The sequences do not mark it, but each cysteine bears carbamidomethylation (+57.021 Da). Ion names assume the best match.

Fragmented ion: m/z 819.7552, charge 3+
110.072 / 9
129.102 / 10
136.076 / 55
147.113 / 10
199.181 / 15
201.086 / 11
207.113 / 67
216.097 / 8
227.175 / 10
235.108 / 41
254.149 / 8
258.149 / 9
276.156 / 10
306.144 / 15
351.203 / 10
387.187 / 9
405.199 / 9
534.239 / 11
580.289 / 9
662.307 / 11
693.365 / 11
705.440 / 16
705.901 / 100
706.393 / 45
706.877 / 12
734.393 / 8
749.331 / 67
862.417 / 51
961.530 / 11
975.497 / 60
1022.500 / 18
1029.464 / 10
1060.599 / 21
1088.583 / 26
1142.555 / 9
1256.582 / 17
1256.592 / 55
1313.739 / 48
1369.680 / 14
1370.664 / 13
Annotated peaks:
  110.072 imm(H)
  129.102 y1-H2O
  136.076 imm(Y)
  147.113 y1
  199.181 II-CO internal
  201.086 AE internal
  207.113 a2
  216.097 SQ internal
  227.175 II internal
  235.108 b2
  258.149 y2-H2O
  276.156 y2
  306.144 b3
  387.187 y3-H2O
  405.199 y3
  534.239 y4
  705.901 y12-H2O++
  706.393 y12-NH3++
  749.331 y6
  862.417 y7
  975.497 y8
  1029.464 b10
  1088.583 y9
  1142.555 b11
  1256.592 b12
  1369.680 b13
Suggested sequence: AYAEELASHGLNIILISQEEEK (99%)
PTMs: none; Theoretical neutral mass: 2456.2435 Da; Precursor error: +0.1 ppm; Intensity explained: 78%; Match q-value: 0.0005; Taxon: Rattus norvegicus; Precursor neutral mass: 2456.244 Da

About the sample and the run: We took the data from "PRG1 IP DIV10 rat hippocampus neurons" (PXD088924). Species sampled: Rattus norvegicus. The sample: material: primary hippocampal neurons, immunoprecipitate; time: 10 days in vitro. Protein digestion was performed with trypsin. Acquired on Q Exactive HF-X. Fragment m/z values are singly charged equivalents where a charge could be assigned, and as recorded otherwise.